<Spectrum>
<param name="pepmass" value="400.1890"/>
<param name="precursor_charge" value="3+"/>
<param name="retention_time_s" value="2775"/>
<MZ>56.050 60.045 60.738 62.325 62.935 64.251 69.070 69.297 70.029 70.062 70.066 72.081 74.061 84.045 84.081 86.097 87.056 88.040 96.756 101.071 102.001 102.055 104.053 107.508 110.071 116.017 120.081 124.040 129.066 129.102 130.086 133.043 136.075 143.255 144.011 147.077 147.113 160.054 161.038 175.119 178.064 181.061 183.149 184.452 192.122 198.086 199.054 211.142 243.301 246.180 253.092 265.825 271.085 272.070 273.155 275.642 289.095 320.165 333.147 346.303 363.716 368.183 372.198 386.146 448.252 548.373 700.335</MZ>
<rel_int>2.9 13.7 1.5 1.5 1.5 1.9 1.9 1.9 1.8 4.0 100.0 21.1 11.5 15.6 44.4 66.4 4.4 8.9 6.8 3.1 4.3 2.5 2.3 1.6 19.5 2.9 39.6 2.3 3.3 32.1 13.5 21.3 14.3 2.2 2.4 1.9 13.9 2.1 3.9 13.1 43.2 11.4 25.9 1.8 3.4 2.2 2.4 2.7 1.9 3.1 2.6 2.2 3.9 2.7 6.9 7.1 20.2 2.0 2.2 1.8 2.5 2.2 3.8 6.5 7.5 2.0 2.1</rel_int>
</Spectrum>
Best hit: C(+57.02)QPLSDDHVK
Assignment confidence: very high, 99%
Molecular formula: C49H79N15O18S
Precursor error: +0.3 ppm
Protein match: mitogen-activated protein kinase (TRIADDRAFT_50163, B3RUV0)
Observed mass: 1197.545 Da
Fragment assignments:
- y1, 147.113
- y1++, 74.061
- y2, 246.180
- y3++, 192.122
- y6, 700.335
- b2, 289.095
- b3, 386.146
- y1-H2O, 129.102
- y1-NH3, 130.086
- b2-H2O, 271.085
- b2-NH3, 272.070
- a1, 133.043
- int PL-CO, 183.149
- int PL, 211.142
- int DH, 253.092
- Imm-S, 60.045
- Imm-P, 70.066
- Imm-V, 72.081
- Imm-Q-NH3, 84.045
- Imm-K-NH3, 84.081
- Imm-L/I, 86.097
- Imm-D, 88.040
- Imm-Q, 101.071
- Imm-H, 110.071

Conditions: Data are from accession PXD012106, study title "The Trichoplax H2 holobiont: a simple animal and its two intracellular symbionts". Taxonomy: Trichoplax sp. H2. The sample: material: whole animals. Digestion: trypsin. Acquisition details: instrument Q Exactive, fragmentation HCD.